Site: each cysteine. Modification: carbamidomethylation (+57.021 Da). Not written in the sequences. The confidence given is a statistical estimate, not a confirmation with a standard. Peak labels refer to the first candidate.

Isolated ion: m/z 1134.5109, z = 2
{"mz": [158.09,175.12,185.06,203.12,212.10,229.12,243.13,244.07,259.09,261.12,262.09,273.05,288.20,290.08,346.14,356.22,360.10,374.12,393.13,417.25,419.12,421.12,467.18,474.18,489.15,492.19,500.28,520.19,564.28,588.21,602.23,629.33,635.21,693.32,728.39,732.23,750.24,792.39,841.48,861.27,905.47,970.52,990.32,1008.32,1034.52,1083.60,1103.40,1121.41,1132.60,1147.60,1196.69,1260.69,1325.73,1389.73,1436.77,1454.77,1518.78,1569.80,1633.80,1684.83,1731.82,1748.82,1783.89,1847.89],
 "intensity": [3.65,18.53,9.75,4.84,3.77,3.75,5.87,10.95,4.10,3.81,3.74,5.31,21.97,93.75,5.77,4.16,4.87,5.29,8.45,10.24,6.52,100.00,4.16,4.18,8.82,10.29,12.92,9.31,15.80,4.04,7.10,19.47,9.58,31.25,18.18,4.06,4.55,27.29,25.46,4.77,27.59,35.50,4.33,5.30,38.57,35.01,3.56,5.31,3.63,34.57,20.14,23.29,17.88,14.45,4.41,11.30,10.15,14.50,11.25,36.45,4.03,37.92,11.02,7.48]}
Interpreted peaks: no ion series assigned
Possible identities: no peptide assigned

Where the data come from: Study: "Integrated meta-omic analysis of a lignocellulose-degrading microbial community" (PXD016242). The sample: organism: SEM1b microbial consortium (Ruminiclostridium thermocellum, Coprothermobacter proteolyticus, Methanothermobacter thermautotrophicus and others); material: cells from culture; medium: spruce cellulose medium; time: 18 h. The proteins underwent trypsin digestion. Which instrument and fragmentation? Q Exactive and HCD.